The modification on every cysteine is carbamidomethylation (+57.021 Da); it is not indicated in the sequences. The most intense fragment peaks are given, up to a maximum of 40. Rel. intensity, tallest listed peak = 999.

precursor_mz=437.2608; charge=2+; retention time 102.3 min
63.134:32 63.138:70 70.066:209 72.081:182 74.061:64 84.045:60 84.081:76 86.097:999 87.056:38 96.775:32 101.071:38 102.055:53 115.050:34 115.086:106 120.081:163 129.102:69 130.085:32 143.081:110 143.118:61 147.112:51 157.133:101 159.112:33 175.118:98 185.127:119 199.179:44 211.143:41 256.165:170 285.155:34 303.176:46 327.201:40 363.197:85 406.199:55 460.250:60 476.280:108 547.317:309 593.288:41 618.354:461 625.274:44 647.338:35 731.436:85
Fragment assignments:
175.118	y1 +R
363.197	y3 +TS
476.280	y4 +L
547.317	y5 +A
618.354	y6 +A
731.436	y7 +I
143.081	b2 +AA
256.165	b3 +I
327.201	b4 +A
115.086	a2
157.133	AI-CO internal
185.127	AI internal
74.061	immonium T
86.097	immonium L/I
Suggested sequence: AAIAALTSR
Reliability: 99%
Calculated mass: 872.5080 Da | Share of listed intensity explained: 64% | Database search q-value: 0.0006 | Precursor neutral mass: 872.507 Da | Residues the ladder does not order: T7-S8

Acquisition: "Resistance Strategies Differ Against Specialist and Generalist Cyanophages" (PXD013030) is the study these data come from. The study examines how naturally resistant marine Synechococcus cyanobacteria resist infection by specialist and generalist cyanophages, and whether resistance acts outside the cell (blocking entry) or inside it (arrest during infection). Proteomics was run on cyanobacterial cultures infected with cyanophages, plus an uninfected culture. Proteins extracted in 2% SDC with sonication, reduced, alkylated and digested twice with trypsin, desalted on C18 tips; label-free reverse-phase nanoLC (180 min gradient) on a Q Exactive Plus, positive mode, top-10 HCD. Proteins were digested with trypsin. Fragmentation: HCD.